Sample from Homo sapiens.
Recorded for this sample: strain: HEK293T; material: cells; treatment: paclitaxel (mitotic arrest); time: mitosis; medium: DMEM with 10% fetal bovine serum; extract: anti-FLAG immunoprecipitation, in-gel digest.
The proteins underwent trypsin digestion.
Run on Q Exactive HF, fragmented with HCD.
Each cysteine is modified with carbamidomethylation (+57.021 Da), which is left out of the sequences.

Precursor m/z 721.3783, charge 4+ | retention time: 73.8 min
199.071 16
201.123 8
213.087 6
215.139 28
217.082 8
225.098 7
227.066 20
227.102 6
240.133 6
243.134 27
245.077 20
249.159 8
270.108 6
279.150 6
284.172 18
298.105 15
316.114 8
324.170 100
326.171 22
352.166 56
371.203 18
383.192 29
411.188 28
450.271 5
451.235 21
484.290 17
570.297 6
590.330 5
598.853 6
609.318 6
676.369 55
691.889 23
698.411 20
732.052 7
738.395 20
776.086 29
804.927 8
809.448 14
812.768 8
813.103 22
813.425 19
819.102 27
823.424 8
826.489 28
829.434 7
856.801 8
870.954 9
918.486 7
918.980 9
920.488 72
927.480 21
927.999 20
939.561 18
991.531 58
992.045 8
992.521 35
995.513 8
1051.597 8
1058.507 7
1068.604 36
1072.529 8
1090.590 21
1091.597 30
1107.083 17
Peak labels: 284.172 y2 +HK, 371.203 y3 +S, 484.290 y4 +L, 698.411 y6 +TL, 826.489 y7 +Q, 939.561 y8 +I, 1068.604 y9 +E, 598.853 y10^2 +K, 691.889 y11^2 +W, 813.425 y13^2 +QD, 870.954 y14^2 +D, 927.480 y15^2 +L, 991.531 y16^2 +K, 918.486 y23^3, 245.077 b2 +ED, 316.114 b3 +A, 809.448 y7-NH3, 1051.597 y9-NH3, 590.330 y10-NH3^2, 804.927 y13-NH3^2, 918.980 y15-NH3^2, 227.066 b2-H2O, 298.105 b3-H2O, 411.188 b4-H2O, 217.082 a2
Best candidate: EDALELTEKLDQDWKEIQTLLSHK
ID confidence: secure
PTMs: none
Molecular formula: C127H204N32O44
Calculated monoisotopic mass: 2881.4709 Da
Matched intensity: 36%
Backbone bonds with an ion: 16 of 23
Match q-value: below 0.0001
Source protein: Nucleolar protein 14 (NOP14, P78316)
Residues: 212-235
Precursor neutral mass: 2881.484 Da